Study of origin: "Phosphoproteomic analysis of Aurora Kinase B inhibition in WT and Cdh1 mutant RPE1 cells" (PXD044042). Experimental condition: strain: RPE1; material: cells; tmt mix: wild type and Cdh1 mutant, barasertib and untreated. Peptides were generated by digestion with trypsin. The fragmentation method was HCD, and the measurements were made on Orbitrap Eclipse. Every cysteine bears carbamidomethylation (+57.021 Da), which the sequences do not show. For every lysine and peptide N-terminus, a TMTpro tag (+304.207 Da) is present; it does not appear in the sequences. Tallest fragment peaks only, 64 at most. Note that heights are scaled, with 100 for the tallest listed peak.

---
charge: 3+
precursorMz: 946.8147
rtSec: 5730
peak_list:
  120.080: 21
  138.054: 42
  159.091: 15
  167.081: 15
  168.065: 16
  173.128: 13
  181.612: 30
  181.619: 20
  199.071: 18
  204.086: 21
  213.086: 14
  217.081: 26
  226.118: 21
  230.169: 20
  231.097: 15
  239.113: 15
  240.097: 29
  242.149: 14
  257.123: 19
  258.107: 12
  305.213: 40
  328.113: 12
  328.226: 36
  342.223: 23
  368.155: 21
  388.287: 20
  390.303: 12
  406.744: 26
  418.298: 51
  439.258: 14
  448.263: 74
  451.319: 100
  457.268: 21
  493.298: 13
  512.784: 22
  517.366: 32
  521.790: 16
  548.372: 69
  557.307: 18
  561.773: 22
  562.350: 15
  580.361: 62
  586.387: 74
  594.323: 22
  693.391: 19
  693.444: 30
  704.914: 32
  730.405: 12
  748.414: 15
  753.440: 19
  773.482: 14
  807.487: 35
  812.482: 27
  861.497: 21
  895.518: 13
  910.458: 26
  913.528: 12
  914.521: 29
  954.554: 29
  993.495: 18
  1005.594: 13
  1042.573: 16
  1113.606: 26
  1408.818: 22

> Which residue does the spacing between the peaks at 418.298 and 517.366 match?
Spacing 99.068 -> valine (V), residue mass 99.068.

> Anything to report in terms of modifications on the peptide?
Yes. Present: phosphorylation on S3.

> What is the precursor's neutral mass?
Evaluating 3 × (m/z − 1.00728) gives 2837.422 Da.

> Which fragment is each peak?
451.32 = y1+, 580.36 = y2+, 693.44 = y3+, 807.49 = y4+, 954.55 = y5+, 418.30 = b1+, 517.37 = b2+, 910.46 = b5+, 562.35 = y2-H2O+, 586.39 = b3-H3PO4+, 812.48 = b5-H3PO4+, 913.53 = b6-H3PO4+, 993.50 = b6-H2O+, 1042.57 = b7-H3PO4+, 1113.61 = b8-H3PO4+, 390.30 = a1+, 120.08 = imm F, 305.21 = tag ion

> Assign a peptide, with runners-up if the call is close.
LVS[Phospho]PETEASEESLQFNLEK 99%

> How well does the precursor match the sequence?
theoretical_mz=946.8150; error=-0.4 ppm.

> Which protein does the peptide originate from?
TP53-binding protein 1 (TP53BP1, Q12888), residues 991 to 1009.

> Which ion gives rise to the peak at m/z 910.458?
Assignment for m/z 910.458: b5+, i.e. the first 5 residues (LVSPE), charge 1+.

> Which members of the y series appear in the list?
y1, y2, y3, y4 and y5.